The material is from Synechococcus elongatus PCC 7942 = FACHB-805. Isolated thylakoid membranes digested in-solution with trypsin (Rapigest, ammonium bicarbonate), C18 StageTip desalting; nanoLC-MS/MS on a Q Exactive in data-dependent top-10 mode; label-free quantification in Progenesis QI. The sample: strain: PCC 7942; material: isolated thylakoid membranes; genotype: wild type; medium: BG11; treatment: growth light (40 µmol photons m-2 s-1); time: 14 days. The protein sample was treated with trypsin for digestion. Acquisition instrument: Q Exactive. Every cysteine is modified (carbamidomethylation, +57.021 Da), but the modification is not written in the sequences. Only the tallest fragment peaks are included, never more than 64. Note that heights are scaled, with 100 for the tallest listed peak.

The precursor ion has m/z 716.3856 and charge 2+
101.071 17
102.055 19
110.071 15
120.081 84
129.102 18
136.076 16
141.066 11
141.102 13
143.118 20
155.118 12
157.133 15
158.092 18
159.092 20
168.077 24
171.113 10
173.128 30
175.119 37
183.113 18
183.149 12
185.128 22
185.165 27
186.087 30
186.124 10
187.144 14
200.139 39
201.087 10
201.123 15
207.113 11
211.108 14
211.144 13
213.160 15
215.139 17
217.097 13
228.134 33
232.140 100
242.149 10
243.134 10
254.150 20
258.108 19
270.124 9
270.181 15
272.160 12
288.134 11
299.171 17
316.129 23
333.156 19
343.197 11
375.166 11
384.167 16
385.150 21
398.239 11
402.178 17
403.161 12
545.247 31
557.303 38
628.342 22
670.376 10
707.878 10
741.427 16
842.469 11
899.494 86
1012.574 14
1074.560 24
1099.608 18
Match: QGFSIGTLAPIDGR 0.99
Chemical formula: C63H102N18O20
Share of listed intensity explained: 62%
Backbone bonds with an ion: 10 of 13
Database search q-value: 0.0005
Residues whose order the peaks leave open: Q1-G2, P10-D12
Identified fragments: a1 101.071, immonium F 120.081, internal IG-CO 143.118, internal LA-CO 157.133, a2 158.092, b2-H2O 168.077, internal IG 171.113, internal SI-CO 173.128, y1 175.119, internal SI-H2O 183.113, internal PI-CO 183.149, internal LA 185.128, b2 186.087, internal TL-CO 187.144, internal SI 201.123, internal PI 211.144, internal TL 215.139, y2 232.140, internal IGT-H2O 254.150, internal IGT 272.160, b3-NH3 316.129, b3 333.156, internal GTLA 343.197, b4-H2O 402.178, b4-NH3 403.161, y5 557.303, y6 628.342, precursor-NH3 2+ 707.878, y7 741.427, y8 842.469, y9 899.494, y10 1012.574, y11 1099.608